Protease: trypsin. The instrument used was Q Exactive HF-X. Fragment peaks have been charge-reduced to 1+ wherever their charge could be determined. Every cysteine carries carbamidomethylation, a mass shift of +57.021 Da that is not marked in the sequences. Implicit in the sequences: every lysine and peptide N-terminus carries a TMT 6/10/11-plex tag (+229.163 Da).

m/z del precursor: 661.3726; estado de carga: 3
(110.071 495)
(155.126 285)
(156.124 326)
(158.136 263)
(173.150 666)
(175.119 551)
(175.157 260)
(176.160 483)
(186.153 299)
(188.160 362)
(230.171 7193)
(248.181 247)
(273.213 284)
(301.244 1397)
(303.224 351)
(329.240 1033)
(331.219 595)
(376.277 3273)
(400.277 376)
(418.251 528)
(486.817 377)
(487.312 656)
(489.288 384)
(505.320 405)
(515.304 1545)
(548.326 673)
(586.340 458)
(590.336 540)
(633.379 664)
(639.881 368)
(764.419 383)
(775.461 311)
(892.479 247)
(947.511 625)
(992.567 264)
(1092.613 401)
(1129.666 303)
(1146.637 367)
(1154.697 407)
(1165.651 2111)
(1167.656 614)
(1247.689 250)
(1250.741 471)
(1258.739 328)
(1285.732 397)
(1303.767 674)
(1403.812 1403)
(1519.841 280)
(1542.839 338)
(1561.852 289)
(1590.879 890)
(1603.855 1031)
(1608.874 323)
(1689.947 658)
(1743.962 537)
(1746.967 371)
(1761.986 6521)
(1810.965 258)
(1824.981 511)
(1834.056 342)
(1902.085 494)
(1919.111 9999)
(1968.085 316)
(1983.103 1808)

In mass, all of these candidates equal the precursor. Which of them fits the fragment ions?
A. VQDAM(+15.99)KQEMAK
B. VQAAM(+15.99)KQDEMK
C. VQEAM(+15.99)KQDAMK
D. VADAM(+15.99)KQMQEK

D; VADAM(+15.99)KQMQEK.

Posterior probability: 99%
Peak identities:
230.17 → intact tag
301.24 → a1
329.24 → b1
376.28 → y1
400.28 → b2
487.31 → a3
505.32 → y2
515.30 → b3
586.34 → b4
633.38 → y3
764.42 → y4
892.48 → y5
1154.70 → b7-CH4SO
1285.73 → b8-CH4SO
1403.81 → y8-CH4SO
1542.84 → b10-CH4SO